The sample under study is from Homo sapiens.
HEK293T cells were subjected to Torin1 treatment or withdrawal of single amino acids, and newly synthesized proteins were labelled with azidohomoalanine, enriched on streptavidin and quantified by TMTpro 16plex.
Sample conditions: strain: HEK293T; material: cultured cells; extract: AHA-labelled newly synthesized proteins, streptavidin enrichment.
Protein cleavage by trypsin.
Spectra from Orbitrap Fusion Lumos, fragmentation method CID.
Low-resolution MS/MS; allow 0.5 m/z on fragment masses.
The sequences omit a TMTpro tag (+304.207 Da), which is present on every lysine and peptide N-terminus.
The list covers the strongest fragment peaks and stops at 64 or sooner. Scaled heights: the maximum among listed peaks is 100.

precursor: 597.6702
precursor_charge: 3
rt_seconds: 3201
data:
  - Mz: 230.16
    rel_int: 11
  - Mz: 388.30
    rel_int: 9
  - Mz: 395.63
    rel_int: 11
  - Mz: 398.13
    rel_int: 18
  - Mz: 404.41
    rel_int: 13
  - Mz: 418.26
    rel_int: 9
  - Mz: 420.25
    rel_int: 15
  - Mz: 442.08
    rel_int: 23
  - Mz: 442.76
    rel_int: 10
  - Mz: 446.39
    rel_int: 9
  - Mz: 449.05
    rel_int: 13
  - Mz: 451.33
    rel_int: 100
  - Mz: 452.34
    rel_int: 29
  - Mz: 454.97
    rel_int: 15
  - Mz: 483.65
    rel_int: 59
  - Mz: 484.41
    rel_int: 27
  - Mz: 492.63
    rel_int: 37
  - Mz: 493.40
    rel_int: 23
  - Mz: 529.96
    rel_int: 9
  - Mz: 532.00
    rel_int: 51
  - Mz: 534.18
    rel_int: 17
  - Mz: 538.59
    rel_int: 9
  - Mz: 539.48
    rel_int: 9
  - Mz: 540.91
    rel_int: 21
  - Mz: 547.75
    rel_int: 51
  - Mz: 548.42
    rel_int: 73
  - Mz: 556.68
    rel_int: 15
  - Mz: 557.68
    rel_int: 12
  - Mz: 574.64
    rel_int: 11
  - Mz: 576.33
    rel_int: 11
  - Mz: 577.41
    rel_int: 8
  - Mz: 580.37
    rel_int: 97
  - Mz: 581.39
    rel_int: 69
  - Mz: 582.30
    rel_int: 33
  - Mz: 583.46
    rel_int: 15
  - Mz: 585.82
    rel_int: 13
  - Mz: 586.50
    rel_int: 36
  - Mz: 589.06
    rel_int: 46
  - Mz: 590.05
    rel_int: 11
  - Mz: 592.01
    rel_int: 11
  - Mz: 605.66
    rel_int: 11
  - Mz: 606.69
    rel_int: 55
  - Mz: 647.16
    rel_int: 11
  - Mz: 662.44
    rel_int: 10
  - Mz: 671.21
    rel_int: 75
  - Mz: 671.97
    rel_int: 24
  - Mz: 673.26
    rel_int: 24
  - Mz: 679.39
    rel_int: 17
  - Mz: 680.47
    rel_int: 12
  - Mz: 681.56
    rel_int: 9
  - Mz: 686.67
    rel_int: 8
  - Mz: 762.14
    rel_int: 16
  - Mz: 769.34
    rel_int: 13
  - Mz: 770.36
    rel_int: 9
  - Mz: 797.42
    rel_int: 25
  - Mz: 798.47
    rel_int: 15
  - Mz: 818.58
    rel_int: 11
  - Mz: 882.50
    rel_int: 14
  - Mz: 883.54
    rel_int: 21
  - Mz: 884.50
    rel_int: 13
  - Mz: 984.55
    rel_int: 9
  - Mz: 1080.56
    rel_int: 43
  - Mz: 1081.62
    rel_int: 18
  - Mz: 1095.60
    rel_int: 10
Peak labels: 451.33 y1 | 580.37 y2 | 679.39 y3 | 404.41 y4^2 | 454.97 y5^2 | 769.34 b3 | 882.50 b4 | 442.08 b4^2 | 492.63 b5^2 | 556.68 b6^2 | 662.44 y3-NH3 | 452.34 y1 isotope
Peptide call: WDYLTQVEK via the M+1 peak
How sure: 90%
Could also be: YPVMLTAMEK, 10%
More than one sequence is compatible with the scan.
Chemical formula: C71[13C]14H130N14[15N]4O23
Calculated monoisotopic mass: 1788.9907 Da
Bonds covered: 6 of 8